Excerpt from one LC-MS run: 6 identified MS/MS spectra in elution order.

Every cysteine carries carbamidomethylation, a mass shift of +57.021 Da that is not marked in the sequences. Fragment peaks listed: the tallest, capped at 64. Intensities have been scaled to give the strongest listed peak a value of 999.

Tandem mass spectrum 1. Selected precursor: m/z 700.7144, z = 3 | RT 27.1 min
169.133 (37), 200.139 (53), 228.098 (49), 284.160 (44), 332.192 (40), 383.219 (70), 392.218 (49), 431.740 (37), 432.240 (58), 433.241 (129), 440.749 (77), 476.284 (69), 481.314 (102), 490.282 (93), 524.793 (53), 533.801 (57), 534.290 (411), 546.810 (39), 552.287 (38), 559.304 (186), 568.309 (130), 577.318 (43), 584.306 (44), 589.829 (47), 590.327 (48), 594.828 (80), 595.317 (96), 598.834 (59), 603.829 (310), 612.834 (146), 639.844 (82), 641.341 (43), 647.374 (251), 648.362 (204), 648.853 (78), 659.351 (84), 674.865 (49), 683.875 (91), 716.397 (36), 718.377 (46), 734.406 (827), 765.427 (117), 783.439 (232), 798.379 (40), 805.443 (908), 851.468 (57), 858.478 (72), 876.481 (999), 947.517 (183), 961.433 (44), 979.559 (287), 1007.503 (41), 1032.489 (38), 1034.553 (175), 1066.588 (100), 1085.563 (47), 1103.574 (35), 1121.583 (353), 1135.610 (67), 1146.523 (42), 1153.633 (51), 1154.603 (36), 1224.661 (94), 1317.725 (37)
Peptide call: KAPALTNSPVSSAAASITTGGAK
Probability: 99%
Lower-ranked matches: n/a
Bonds covered: 14 of 22
From protein: NADH-quinone oxidoreductase subunit M (nuoM, A0A0D8FWL1)
Fragment ions: 876.481 is y(10), 805.443 is y(9), 734.406 is y(8), 534.290 is y(6), 1121.583 is y(13), 603.829 is b(13)-H2O 2+, 979.559 is b(10), 647.374 is y(7), 783.439 is b(8), 648.362 is b(14) 2+, 947.517 is y(11), 1034.553 is y(12), 612.834 is b(13) 2+, 568.309 is b(12)-H2O 2+, 433.241 is y(5), 765.427 is b(8)-H2O, 481.314 is b(5), 1066.588 is b(11), 1224.661 is b(13), 490.282 is b(10) 2+, 683.875 is b(15) 2+, 659.351 is y(15) 2+, 639.844 is b(14)-NH3 2+, 440.749 is b(9) 2+, 858.478 is y(10)-H2O, 383.219 is b(8)-H2O 2+, 1135.610 is b(12)-H2O, 432.240 is b(9)-NH3 2+, 533.801 is b(11) 2+, 524.793 is b(11)-H2O 2+, 200.139 is b(2), 1153.633 is b(12), 674.865 is b(15)-H2O 2+, 392.218 is b(8) 2+, 718.377 is b(16)-H2O 2+, 284.160 is internal SPV, 584.306 is internal PALTNS, 577.318 is b(12) 2+, 332.192 is y(4), 552.287 is y(13)-H2O 2+, 431.740 is b(9)-H2O 2+, 716.397 is y(8)-H2O, 1103.574 is y(13)-H2O

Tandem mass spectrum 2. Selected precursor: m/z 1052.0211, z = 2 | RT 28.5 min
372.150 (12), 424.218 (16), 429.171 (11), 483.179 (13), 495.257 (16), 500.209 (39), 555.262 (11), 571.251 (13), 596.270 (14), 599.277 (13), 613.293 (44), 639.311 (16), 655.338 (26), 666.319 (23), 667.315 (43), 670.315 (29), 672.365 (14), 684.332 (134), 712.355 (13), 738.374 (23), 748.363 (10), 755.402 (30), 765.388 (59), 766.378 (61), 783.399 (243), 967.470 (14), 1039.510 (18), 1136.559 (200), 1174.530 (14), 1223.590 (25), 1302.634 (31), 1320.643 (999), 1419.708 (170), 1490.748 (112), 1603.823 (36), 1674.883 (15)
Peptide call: GDQQALAVPSPPGTTQSSAYK
Probability: 90%
Lower-ranked matches: n/a
Bonds covered: 8 of 20
From protein: Uncharacterized protein (FEAC_08730, A0A0D8FWT2)
Fragment ions: 1320.643 is y(13), 783.399 is b(8), 1136.559 is y(11), 1419.708 is y(14), 684.332 is b(7), 1490.748 is y(15), 766.378 is b(8)-NH3, 765.388 is b(8)-H2O, 613.293 is b(6), 500.209 is b(5), 1603.823 is y(16), 1302.634 is b(14)-NH3, 755.402 is a(8), 1223.590 is y(12), 666.319 is b(7)-H2O, 1039.510 is y(10), 1674.883 is y(17), 596.270 is b(6)-NH3, 483.179 is b(5)-NH3, 372.150 is internal DQQ, 429.171 is b(4)

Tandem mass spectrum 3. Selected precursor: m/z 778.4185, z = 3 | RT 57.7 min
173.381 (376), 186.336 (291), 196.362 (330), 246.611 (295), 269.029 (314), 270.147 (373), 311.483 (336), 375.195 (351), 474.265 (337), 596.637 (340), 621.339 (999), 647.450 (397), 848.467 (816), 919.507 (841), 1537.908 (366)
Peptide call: SSLPFPSLELETLANLFVEAR
Probability: 90%
Lower-ranked matches: n/a
Bonds covered: 5 of 20
From protein: Protein-glutamine gamma-glutamyltransferase-like C-terminal domain-containing protein (FEAC_03260, A0A0D8FY98)
Fragment ions: 621.339 is y(5), 919.507 is y(8), 848.467 is y(7), 270.147 is b(3)-H2O, 375.195 is y(3), 474.265 is y(4)

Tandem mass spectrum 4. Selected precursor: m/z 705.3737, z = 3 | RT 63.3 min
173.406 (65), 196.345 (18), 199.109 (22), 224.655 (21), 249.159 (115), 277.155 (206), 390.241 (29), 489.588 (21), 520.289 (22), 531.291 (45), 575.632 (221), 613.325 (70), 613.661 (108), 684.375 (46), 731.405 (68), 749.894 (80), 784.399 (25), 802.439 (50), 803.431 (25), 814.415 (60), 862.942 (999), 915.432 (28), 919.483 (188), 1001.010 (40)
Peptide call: LYLPEMTQVTPTRPNPTR
Probability: 90%
Lower-ranked matches: n/a
Bonds covered: 6 of 17
From protein: biotin carboxylase (accA1, A0A0D8FYI1)
Fragment ions: 862.942 is y(15) 2+, 575.632 is y(15) 3+, 277.155 is b(2), 919.483 is y(16) 2+, 249.159 is a(2), 613.661 is y(16) 3+ isotope, 749.894 is y(13) 2+, 613.325 is y(16) 3+, 684.375 is y(12) 2+, 1001.010 is y(17) 2+, 390.241 is b(3), 520.289 is y(9) 2+, 199.109 is internal TP

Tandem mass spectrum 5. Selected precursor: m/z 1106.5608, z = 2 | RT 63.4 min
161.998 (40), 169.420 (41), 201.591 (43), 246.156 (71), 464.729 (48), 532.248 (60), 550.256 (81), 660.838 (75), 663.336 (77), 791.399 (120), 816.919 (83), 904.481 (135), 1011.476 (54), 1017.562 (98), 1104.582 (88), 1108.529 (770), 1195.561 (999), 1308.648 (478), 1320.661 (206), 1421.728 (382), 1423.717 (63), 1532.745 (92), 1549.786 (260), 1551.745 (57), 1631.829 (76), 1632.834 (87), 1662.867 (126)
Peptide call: VAESYIQLLSPFDESSTVAR
Probability: 90%
Lower-ranked matches: n/a
Bonds covered: 8 of 19
From protein: VOC domain-containing protein (FEAC_16490, A0A0D8FUD0)
Fragment ions: 1195.561 is y(11), 1108.529 is y(10), 1308.648 is y(12), 1421.728 is y(13), 1549.786 is y(14), 904.481 is b(8), 1662.867 is y(15), 791.399 is b(7), 1017.562 is b(9), 1532.745 is y(14)-NH3, 550.256 is b(5), 663.336 is b(6), 246.156 is y(2), 1011.476 is y(9)

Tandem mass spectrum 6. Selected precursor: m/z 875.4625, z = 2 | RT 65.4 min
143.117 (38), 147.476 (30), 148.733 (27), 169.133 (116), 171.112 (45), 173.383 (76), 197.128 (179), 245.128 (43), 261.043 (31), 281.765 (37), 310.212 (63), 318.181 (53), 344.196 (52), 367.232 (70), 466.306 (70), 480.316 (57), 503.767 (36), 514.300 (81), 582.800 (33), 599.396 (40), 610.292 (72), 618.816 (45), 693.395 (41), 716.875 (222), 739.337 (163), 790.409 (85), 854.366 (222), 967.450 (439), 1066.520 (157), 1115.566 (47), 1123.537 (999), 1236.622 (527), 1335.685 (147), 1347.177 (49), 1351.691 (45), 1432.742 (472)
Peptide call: GIFPVIGVIDESGYQR
Probability: 99%
Lower-ranked matches: n/a
Bonds covered: 10 of 15
From protein: Proteasome subunit beta (prcB, A0A0D8FX72)
Fragment ions: 1123.537 is y(10), 1236.622 is y(11), 1432.742 is y(13), 967.450 is y(8), 716.875 is y(13) 2+, 854.366 is y(7), 197.128 is internal PV, 739.337 is y(6), 1066.520 is y(9), 1335.685 is y(12), 169.133 is internal PV-CO, 790.409 is y(14) 2+, 514.300 is b(5), 610.292 is y(5), 466.306 is internal PVIGV, 367.232 is internal PVIG, 310.212 is internal PVI, 318.181 is b(3), 344.196 is internal FPV, 171.112 is b(2), 618.816 is y(11) 2+, 245.128 is internal FP, 143.117 is a(2)

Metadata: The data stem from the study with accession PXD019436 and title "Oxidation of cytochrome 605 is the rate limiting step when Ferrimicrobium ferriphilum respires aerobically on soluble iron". Species sampled: Ferrimicrobium acidiphilum DSM 19497. Conditions of this sample: strain: DSM 19497; material: cells. The sample was digested using trypsin. Tandem mass spectra were obtained on Orbitrap Fusion by means of HCD fragmentation.